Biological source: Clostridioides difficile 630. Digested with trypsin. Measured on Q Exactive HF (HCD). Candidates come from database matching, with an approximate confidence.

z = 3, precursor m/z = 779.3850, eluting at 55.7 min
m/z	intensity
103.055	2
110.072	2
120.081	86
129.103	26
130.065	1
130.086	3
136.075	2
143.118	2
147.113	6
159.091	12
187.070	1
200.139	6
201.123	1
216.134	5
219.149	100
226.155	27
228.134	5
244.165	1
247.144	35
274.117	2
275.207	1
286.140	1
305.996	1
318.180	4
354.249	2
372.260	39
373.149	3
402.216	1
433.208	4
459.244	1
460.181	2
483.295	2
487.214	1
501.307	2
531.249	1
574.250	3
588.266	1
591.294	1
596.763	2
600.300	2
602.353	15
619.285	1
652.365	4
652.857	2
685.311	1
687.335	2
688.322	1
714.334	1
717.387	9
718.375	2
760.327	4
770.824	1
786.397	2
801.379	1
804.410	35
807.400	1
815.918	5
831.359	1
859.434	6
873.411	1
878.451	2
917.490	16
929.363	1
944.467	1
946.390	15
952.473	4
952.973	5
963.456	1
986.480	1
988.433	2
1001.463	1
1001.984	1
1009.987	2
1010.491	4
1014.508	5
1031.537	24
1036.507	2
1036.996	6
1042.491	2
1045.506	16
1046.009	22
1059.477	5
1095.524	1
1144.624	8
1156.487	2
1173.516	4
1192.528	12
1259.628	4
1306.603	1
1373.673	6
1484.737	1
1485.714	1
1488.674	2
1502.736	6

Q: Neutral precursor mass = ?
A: Using (m/z − 1.00728) × 3, the mass is 2335.133 Da.

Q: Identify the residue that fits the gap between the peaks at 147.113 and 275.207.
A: Spacing 128.094 -> lysine (K), residue mass 128.095.

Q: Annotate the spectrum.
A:
imm. F 120.081
y1-H2O 129.103
y1-NH3 130.086
y1 147.113
imm. W 159.091
internal AD 187.070
internal IN-CO 200.139
internal LS 201.123
internal SK 216.134
a2 219.149
internal PK 226.155
internal IN 228.134
b2 247.144
internal WS 274.117
y2 275.207
internal VAD 286.140
b3 318.180
y3-H2O 354.249
y3 372.260
internal ADW 373.149
internal WSK 402.216
b4 433.208
internal ADWS 460.181
y4-H2O 483.295
internal KEND 487.214
y4 501.307
a5 591.294
b10^2 596.763
y5 602.353
b5 619.285
y7-H2O 786.397
b14-H2O^2 801.379
y7 804.410
y14-NH3^2 807.400
y14^2 815.918
y15^2 859.434
y8 917.490
y16^2 952.473
y16^2 isotope 952.973
b8 963.456
y17^2 1009.987
y17^2 isotope 1010.491
y9-NH3 1014.508
y9 1031.537
y18-H2O^2 1036.507
y18-NH3^2 1036.996
y18^2 1045.506
y18^2 isotope 1046.009
b19^2 1095.524
y10 1144.624
b10 1192.528
y13-H2O 1484.737
y13-NH3 1485.714
y13 1502.736

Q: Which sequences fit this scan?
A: FVADWSKENDINLSDTEPKK
Posterior probability: 99%

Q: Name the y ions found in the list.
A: y1, y2, y3, y4, y5, y7, y8, y9, y10, y13, y14, y15, y16, y17 and y18.

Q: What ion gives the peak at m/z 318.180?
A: m/z: 318.180 | Ion: b3 | Description: the first 3 residues (FVA), charge 1+